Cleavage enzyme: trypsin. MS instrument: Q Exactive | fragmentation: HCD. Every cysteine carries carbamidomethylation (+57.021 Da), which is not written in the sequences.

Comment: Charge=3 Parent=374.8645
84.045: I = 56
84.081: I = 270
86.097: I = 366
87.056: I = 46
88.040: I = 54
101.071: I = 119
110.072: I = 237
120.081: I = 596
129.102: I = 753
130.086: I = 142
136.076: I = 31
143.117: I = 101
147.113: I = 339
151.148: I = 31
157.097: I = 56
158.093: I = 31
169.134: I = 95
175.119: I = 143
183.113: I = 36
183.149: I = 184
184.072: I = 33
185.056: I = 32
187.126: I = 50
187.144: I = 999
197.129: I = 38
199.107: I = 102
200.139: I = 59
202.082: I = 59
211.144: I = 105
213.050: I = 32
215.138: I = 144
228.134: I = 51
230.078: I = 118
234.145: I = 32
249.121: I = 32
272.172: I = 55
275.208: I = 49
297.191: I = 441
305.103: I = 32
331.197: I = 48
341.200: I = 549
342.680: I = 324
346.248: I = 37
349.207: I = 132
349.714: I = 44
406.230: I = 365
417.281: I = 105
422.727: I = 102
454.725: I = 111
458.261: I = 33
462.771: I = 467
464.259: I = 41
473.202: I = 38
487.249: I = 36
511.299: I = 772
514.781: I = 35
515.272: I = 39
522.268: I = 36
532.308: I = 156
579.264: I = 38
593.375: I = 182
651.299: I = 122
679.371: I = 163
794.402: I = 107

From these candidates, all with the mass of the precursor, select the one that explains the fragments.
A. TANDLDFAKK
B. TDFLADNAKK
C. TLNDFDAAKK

Answer: C
Matched b and y ions by option: 3 for A, 3 for B and 9 for C.

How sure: 99%
Fragment matches:
84.081,K-NH3 immonium
86.097,L/I immonium
87.056,N immonium
88.040,D immonium
120.081,F immonium
129.102,y1-H2O
130.086,y1-NH3
147.113,y1
187.144,a2
197.129,b2-H2O
215.138,b2
275.208,y2
346.248,y3
417.281,y4
454.725,y8^2+
532.308,y5
679.371,y6
794.402,y7